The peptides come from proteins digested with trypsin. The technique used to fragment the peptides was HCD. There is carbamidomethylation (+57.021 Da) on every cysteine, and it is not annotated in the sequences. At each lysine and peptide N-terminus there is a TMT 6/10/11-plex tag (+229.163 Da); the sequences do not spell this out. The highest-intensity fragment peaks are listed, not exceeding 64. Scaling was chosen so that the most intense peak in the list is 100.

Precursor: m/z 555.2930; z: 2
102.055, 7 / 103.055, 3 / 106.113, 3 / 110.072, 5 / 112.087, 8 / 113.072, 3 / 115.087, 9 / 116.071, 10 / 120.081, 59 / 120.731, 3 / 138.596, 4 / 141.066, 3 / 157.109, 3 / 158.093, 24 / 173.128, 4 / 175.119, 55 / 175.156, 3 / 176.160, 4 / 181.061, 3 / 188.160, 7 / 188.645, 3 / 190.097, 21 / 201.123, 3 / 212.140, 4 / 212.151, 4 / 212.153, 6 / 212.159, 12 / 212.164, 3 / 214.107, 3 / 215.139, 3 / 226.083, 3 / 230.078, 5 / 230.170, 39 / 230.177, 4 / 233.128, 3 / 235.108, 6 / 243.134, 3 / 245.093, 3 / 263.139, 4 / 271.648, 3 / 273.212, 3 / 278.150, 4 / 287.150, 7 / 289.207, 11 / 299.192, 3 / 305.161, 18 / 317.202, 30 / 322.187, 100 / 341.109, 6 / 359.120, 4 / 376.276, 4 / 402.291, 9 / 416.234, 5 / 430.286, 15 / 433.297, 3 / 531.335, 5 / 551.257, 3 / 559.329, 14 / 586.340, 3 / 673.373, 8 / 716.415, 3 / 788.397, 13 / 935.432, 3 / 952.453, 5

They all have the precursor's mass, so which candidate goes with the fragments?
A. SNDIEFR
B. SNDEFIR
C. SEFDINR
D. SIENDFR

SIENDFR, candidate D.

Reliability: strong, 95%
What each peak is:
- 175.119: y_1 +R
- 322.187: y_2 +F
- 551.257: y_4 +ND
- 317.202: b_1 +S
- 430.286: b_2 +I
- 559.329: b_3 +E
- 673.373: b_4 +N
- 788.397: b_5 +D
- 157.109: y_1-H2O
- 158.093: y_1-NH3
- 305.161: y_2-NH3
- 289.207: a_1
- 402.291: a_2
- 531.335: a_3
- 215.139: internal IE-CO
- 230.078: internal ND
- 243.134: internal IE
- 341.109: internal END-H2O
- 359.120: internal END
- 102.055: imm. E
- 112.087: imm. R-NH3
- 120.081: imm. F
- 230.170: whole tag